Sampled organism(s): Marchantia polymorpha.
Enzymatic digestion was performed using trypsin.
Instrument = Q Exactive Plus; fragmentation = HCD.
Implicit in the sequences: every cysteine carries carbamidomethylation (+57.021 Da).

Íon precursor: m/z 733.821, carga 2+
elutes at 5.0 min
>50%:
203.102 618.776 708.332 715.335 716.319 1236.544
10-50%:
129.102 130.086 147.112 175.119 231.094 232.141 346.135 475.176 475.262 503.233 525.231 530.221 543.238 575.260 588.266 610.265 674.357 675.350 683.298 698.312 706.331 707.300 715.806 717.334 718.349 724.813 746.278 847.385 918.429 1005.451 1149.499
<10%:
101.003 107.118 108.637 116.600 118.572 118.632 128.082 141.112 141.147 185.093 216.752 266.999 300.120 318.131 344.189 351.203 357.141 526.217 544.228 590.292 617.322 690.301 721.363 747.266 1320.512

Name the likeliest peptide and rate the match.
1. TESGSSAEQDRGDK | firm

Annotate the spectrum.
618.776: y12^2+ | 1236.544: y12 | 203.102: a2 | 231.094: b2 | 724.813: prec-18^2+ | 1005.451: y9 | 918.429: y8 | 718.349: y6 | 575.260: y11^2+ | 683.298: y13^2+ | 1149.499: y11 | 147.112: y1 | 847.385: y7 | 475.262: y4 | 610.265: y12-17^2+ | 129.102: y1-18 | 503.233: y9^2+ | 130.086: y1-17 | 318.131: b3 | 1320.512: b13 | 590.292: y5 | 357.141: b4-18 | 300.120: b3-18

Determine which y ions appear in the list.
y1, y4, y5, y6, y7, y8, y9, y11, y12 and y13.

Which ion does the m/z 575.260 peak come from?
The annotation at m/z 575.260 is y11^2+, which stands for the last 11 residues (GSSAEQDRGDK), charge 2+.